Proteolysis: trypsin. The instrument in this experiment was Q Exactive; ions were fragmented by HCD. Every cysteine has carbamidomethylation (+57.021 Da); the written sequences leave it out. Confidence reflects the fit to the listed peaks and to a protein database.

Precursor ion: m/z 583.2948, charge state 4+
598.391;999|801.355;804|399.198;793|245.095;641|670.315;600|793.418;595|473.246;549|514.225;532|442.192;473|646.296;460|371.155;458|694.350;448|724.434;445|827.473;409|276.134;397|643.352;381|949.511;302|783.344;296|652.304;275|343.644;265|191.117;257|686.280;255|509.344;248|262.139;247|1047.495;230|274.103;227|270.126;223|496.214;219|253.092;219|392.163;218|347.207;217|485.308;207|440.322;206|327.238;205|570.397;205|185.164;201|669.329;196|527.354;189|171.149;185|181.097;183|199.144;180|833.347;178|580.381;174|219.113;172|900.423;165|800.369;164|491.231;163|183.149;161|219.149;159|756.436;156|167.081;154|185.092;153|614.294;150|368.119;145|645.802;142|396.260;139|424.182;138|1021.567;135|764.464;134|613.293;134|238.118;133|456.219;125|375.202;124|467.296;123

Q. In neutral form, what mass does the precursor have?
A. Take the m/z, subtract 1.00728, multiply what remains by 4, and you get 2329.150 Da.

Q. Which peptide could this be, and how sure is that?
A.
1. KVVISAPSADAPM(ox)FVMGVN(deam)HDK, probability 0.98

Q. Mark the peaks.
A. 262.139 [y2+], 274.103 [internal-SAD], 327.238 [b3+], 368.119 [internal-N(deam)HD], 371.155 [internal-PSAD], 392.163 [internal-PM(ox)F], 399.198 [y3+], 440.322 [b4+], 442.192 [internal-PSADA], 491.231 [internal-PM(ox)FV], 496.214 [y4-H2O+], 509.344 [b5-H2O+], 514.225 [y4+], 527.354 [b5+], 570.397 [a6+], 580.381 [b6-H2O+], 598.391 [b6+], 613.293 [y5+], 614.294 [y11-CH4SO++], 646.296 [y11++], 652.304 [y6-H2O+], 670.315 [y6+], 764.464 [b8-H2O+], 783.344 [y7-H2O+], 801.355 [y7+], 900.423 [y8+], 1021.567 [b11-H2O+], 1047.495 [y9+]

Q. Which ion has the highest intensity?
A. m/z 598.391 represents b6+, namely the first 6 residues (KVVISA), charge 1+.

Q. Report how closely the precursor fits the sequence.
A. Using the theoretical m/z of 583.2934, one obtains an error of +2.3 ppm.